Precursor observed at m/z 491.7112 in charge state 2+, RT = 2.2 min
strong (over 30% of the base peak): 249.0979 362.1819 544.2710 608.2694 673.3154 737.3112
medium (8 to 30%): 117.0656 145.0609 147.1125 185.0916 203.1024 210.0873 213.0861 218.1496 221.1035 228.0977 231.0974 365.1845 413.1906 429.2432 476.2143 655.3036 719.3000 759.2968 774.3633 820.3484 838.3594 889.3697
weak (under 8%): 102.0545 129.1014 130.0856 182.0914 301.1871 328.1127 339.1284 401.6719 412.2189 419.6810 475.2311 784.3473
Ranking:
- GSTEDQM(+15.99)AK, probability 0.99
Mass error: +0.5 ppm; Share of listed intensity explained: 73%; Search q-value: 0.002; Observed mass: 981.408 Da; Residues the ladder does not order: G1-S2, D5-Q6
Ions assigned:
- imm E, 102.05
- a2, 117.07
- y1-H2O, 129.10
- y1-NH3, 130.09
- b2, 145.06
- y1, 147.11
- int TE-CO, 203.10
- int TE-H2O, 213.09
- y2, 218.15
- b3-H2O, 228.10
- int TE, 231.10
- y3-CH4SO, 301.19
- y3, 365.18
- y7++, 419.68
- y4-CH4SO, 429.24
- y4-H2O, 475.23
- y4-NH3, 476.21
- y5-CH4SO, 544.27
- y5, 608.27
- y6-CH4SO, 673.32
- y6-H2O, 719.30
- y6, 737.31
- y7-CH4SO, 774.36
- y7-H2O, 820.35
- y7, 838.36

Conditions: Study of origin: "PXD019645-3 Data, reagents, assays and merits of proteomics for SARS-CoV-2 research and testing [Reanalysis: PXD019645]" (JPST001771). Recorded for this sample: material: cells. Digestion: trypsin. Mass spectrometer: Orbitrap Fusion Lumos.